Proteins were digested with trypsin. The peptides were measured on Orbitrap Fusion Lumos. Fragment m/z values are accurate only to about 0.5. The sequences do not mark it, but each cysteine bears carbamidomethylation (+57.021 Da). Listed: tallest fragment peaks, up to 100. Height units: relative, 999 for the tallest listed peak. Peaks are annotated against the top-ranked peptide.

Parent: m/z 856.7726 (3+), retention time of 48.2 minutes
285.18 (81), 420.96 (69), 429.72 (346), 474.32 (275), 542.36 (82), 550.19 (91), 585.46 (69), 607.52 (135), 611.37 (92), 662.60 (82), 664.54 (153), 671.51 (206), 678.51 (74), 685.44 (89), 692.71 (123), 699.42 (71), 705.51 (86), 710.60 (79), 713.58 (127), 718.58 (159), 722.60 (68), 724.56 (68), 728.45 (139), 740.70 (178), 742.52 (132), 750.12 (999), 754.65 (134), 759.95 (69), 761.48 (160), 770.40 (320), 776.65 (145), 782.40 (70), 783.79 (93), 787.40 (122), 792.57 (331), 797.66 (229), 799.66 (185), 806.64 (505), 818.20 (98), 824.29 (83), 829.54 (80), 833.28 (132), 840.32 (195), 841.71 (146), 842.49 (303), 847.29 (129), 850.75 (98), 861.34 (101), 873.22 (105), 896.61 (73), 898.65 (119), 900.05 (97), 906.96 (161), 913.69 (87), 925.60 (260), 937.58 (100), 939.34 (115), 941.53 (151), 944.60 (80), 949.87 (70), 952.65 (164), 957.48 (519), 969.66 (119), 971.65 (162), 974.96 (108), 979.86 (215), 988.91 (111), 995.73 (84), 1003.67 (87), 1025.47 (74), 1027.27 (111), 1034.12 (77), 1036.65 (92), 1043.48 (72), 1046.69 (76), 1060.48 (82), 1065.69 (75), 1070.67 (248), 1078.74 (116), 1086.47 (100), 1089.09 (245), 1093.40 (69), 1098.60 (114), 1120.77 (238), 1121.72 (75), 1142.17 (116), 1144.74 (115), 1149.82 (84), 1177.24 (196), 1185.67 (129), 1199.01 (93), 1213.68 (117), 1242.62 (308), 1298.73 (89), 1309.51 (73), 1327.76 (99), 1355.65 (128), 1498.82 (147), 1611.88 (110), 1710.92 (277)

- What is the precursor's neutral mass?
  Mass (neutral) 2567.296 Da, computed as (m/z − 1.00728) × 3.

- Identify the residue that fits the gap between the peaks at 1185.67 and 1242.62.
  Measured gap 56.95 versus residue mass 57.02: a match to glycine (G).

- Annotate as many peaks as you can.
  474.32 [y4]; 761.48 [y7 +GTE]; 429.72 [y8++ +P]; 957.48 [y9 +V]; 1185.67 [y11 +DI]; 1242.62 [y12 +G]; 678.51 [y13++ +L]; 900.05 [y17++]; 949.87 [y18++ +V]; 1078.74 [y20++ +EE]; 285.18 [b3 +GVQ]; 542.36 [b5 +KE]; 671.51 [b6 +E]; 770.40 [b7 +V]; 898.65 [b8 +K]; 969.66 [b9 +A]; 1098.60 [b10 +E]; 1213.68 [b11 +D]; 607.52 [b11++]; 692.71 [b13++ +LG]; 1498.82 [b14 +D]; 750.12 [b14++]; 1611.88 [b15 +I]; 806.64 [b15++]; 1710.92 [b16 +V]; 585.46 [y5-H2O]; 797.66 [b15-H2O++]; 1070.67 [y10 or a10]

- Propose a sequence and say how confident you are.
  - GVQKEEVKAEDLGDIVPGTEPETK: 0.99

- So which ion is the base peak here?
  m/z 750.12 is labelled b14++, which refers to the first 14 residues (GVQKEEVKAEDLGD), charge 2+.